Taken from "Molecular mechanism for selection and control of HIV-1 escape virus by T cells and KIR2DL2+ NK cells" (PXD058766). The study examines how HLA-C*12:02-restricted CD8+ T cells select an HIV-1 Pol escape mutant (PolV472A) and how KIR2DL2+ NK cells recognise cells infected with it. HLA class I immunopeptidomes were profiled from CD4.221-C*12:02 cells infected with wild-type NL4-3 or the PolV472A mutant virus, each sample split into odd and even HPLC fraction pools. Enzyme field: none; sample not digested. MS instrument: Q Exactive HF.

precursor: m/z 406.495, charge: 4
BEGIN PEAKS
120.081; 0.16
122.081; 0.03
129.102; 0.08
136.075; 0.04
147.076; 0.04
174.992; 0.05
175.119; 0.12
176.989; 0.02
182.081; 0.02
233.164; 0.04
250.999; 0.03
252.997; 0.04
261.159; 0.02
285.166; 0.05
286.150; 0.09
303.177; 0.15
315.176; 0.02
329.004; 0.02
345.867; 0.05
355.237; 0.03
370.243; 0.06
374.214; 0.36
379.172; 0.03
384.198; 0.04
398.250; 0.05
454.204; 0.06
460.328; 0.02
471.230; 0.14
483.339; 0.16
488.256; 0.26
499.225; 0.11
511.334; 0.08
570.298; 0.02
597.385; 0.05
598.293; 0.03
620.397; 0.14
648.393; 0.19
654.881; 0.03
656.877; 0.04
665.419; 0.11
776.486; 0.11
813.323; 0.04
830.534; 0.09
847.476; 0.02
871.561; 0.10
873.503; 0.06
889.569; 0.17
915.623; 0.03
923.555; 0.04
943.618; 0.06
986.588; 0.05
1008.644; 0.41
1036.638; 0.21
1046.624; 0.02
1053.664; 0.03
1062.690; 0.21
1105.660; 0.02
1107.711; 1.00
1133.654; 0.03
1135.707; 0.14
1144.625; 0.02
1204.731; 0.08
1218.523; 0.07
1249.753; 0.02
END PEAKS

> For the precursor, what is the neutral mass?
Mass (neutral) 1621.951 Da, computed as (m/z − 1.00728) × 4.

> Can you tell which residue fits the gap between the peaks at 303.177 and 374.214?
The gap comes to 71.037. The residue that fits is alanine (A), residue mass 71.037.

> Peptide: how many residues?
Length: 14 residues.

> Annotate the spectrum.
120.081	F immonium
175.119	y1
285.166	b3
286.150	y2-NH3
303.177	y2
374.214	y3
398.250	b4
471.230	y4-NH3
483.339	a5
488.256	y4
511.334	b5
570.298	y5-NH3
620.397	a6
648.393	b6
776.486	b7
847.476	y7
871.561	b8-H2O
889.569	b8
1008.644	a9
1036.638	b9
1107.711	a10
1135.707	b10
1249.753	b11

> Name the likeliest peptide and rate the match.
* AGRIIHKLFVNAQR [firm, 99%]